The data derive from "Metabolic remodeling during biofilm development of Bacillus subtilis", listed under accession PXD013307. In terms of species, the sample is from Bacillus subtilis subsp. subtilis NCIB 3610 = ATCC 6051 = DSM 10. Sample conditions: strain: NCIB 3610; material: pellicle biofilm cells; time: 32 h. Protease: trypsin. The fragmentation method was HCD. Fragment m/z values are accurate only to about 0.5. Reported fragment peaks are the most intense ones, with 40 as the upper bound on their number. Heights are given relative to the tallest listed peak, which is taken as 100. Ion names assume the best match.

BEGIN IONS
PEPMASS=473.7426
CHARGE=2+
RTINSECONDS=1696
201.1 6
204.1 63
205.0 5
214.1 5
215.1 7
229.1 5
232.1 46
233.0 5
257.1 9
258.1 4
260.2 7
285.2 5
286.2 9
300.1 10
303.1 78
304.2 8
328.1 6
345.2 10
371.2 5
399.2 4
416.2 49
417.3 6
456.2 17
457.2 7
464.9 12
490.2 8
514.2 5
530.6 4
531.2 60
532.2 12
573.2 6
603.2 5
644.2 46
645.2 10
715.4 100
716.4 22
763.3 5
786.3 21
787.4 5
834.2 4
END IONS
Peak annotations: y3 +AGR at 303.1, y4 +L at 416.2, y5 +D at 531.2, y7 +AI at 715.4, y8 +A at 786.3, y2-NH3 at 215.1, y3-NH3 at 286.2, y4-NH3 at 399.2, y5-H2O++ at 257.1, a2 at 204.1, y2 or b2 at 232.1, y6 or b6 at 644.2, precursor-H2O++ at 464.9, y4 iso1 at 417.3, y5 iso1 at 532.2, y7 iso1 at 716.4, y8 iso1 at 787.4
Top hit: C[Carbamidomethyl]AAIDLAGR (prob. 99%)
Modifications: carbamidomethylation on C1 | Elemental formula: C38H67N13O13S | Error: +0.5 ppm | Intensity explained: 78% | Bonds covered: 5 of 8 | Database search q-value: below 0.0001 | Protein's organism: Bacillus subtilis | Measured neutral mass: 945.471 Da